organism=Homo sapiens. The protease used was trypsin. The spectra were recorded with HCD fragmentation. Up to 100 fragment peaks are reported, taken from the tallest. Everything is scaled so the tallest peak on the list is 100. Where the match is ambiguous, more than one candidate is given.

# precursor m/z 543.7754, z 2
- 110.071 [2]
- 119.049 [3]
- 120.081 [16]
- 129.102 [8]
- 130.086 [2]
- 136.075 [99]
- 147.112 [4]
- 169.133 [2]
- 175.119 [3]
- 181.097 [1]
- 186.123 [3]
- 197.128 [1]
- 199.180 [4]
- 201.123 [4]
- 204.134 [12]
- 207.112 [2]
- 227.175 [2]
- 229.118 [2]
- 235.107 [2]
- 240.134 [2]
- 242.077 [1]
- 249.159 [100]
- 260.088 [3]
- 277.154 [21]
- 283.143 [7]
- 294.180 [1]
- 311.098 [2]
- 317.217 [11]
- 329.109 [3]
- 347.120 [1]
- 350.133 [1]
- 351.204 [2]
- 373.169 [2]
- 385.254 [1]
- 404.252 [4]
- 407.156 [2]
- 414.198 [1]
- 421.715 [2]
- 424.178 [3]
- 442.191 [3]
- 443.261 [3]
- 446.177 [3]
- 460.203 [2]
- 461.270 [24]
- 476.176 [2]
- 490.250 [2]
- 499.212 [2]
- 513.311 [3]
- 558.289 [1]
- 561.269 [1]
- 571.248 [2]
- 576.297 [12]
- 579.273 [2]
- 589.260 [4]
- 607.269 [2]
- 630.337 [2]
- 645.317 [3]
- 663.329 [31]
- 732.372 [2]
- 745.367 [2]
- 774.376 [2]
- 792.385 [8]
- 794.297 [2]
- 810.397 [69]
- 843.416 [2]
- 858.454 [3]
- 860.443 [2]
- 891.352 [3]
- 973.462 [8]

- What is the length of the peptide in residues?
  The peptide is 10 residues long.

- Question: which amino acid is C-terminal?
  That is lysine (K).

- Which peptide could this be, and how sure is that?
  LYFSDGSLGK
Estimated confidence: high, 99%

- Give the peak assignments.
  y1+ = 147.112, y2+ = 204.134, y3+ = 317.217, y4+ = 404.252, y5+ = 461.270, y6+ = 576.297, y7+ = 663.329, y8+ = 810.397, y9+ = 973.462, b2+ = 277.154, y1-H2O+ = 129.102, y1-NH3+ = 130.086, y2-H2O+ = 186.123, y5-H2O+ = 443.261, y6-H2O+ = 558.289, y7-H2O+ = 645.317, y8-H2O+ = 792.385, a2+ = 249.159, internal SL = 201.123, internal FS-CO = 207.112, internal FS = 235.107, internal SDG-H2O = 242.077, internal SDG = 260.088, internal SDGS = 347.120, internal FSD = 350.133, internal DGSL = 373.169, internal FSDG = 407.156, imm(F) = 120.081, imm(Y) = 136.075

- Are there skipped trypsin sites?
  Missed cleavages: none.

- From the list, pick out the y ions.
  y1, y2, y3, y4, y5, y6, y7, y8 and y9.

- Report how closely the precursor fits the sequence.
  Calc. m/z 543.7769, error -2.8 ppm.

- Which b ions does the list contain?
  b2.